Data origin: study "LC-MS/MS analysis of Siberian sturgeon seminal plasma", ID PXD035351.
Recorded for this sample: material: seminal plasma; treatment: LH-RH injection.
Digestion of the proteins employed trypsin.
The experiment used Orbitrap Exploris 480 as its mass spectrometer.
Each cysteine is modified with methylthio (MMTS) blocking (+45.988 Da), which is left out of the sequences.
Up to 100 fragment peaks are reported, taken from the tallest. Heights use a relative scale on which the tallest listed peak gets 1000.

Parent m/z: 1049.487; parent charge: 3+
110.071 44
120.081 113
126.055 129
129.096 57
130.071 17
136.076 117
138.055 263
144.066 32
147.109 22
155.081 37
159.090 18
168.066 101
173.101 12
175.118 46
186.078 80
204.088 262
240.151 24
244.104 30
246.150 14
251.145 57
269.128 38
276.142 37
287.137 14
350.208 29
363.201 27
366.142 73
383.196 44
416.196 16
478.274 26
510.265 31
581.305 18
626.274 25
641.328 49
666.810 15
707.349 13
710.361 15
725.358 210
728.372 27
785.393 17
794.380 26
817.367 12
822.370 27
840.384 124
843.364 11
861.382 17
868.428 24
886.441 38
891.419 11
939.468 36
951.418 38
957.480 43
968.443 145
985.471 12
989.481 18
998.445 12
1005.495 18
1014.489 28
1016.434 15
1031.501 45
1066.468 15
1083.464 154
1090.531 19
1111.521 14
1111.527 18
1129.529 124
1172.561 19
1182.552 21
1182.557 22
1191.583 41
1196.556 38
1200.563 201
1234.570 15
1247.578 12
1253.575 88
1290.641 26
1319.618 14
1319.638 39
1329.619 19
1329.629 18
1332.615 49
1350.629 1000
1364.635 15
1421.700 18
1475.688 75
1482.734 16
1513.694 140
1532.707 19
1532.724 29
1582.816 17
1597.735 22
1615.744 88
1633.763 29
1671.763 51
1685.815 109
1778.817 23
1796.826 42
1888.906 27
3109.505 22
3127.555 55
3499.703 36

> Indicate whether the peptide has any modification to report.
Yes, as follows: deamidation on N24.

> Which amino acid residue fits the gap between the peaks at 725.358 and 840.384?
The match is asparagine (N) with deamidation: gap 115.026, residue mass 115.027.

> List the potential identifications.
LHVGAYSGTAGDAFQGTYPGIDQN[Deamidated]GSAFSTR (confidence 99%)

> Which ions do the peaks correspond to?
110.071 is immonium H, 120.081 is immonium F, 136.076 is immonium Y, 155.081 is internal PG, 173.101 is y3-18^2, 175.118 is y1, 287.137 is internal QGT, 363.201 is y3, 383.196 is internal PGID, 478.274 is b5, 510.265 is y4, 581.305 is y5, 626.274 is internal PGIDQN[Deamidated], 666.810 is y13-18^2, 707.349 is y7-18, 710.361 is b7-18, 725.358 is y7, 728.372 is b7, 785.393 is b8, 822.370 is y8-18, 840.384 is y8, 868.428 is b9-18, 886.441 is b9, 939.468 is b10-18, 951.418 is y9-17, 957.480 is b10, 968.443 is y9, 1014.489 is b11, 1083.464 is y10, 1111.521 is b12-18, 1129.529 is b12, 1172.561 is a13, 1182.552 is b13-18, 1196.556 is y11, 1200.563 is b13, 1253.575 is y12, 1329.619 is b14-18, 1332.615 is y13-18, 1350.629 is y13, 1475.688 is b15, 1513.694 is y14, 1532.707 is b16, 1615.744 is b17-18, 1633.763 is b17, 1671.763 is y16, 1778.817 is b18-18, 1796.826 is b18

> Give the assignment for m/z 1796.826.
You are looking at b18 at m/z 1796.826, which corresponds to the first 18 residues (LHVGAYSGTAGDAFQGTY), charge 1+.

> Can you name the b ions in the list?
b5, b7, b8, b9, b10, b11, b12, b13, b15, b16, b17 and b18.